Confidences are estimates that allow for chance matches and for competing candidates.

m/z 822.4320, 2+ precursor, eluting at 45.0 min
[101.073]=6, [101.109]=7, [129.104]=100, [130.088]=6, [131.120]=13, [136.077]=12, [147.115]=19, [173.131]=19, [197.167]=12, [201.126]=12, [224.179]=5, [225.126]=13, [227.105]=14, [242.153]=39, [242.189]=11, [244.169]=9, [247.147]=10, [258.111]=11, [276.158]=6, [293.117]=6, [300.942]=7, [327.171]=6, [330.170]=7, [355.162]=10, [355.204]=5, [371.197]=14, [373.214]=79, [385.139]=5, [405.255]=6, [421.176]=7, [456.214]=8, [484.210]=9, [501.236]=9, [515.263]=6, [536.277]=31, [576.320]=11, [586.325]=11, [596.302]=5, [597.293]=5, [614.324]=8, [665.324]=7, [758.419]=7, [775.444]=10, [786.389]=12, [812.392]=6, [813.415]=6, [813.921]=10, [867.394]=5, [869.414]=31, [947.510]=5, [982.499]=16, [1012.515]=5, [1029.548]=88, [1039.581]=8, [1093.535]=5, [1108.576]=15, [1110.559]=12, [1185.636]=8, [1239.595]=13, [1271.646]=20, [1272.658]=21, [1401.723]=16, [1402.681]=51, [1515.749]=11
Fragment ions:
  147.12 y1+
  276.16 y2+
  373.21 y3+
  536.28 y4+
  665.32 y5+
  812.39 y6+
  869.41 y7+
  982.50 y8+
  1110.56 y9+
  1239.60 y10+
  1402.68 y11+
  1515.75 y12+
  242.19 b2+
  405.26 b3+
  775.44 b6+
  1108.58 b9+
  1271.65 b10+
  129.10 y1-H2O+
  130.09 y1-NH3+
  355.20 y3-H2O+
  1093.54 y9-NH3+
  224.18 b2-H2O+
  758.42 b6-NH3+
  101.11 a1+
  813.92 precursor-NH3++
  371.20 internal EQL
  421.18 internal YEQ
  101.07 imm Q
  136.08 imm Y
  1272.66 b10+ isotope
Top hit: KIYEQLGFEYPEK (firm)
Modifications: none
Formula: C78H114N16O23
Calculated monoisotopic mass: 1642.8243 Da
Precursor error: +15.3 ppm
Explained intensity: 57%
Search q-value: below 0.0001
Protein match: Methionine--tRNA ligase (metG, A0AB35FXN5)
Location: 514-526
Species: Leuconostoc gelidum
Precursor neutral mass: 1642.849 Da
Residues the ladder does not order: none

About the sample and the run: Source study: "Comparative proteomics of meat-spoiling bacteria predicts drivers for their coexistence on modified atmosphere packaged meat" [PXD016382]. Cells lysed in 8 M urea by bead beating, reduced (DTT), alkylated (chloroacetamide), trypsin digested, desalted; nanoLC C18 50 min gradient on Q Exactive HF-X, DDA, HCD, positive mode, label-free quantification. Conditions of this sample: material: bacterial cells; medium: meat simulation medium; time: exponential growth phase. Proteolysis was carried out with trypsin. Which instrument and fragmentation? Q Exactive HF-X and HCD.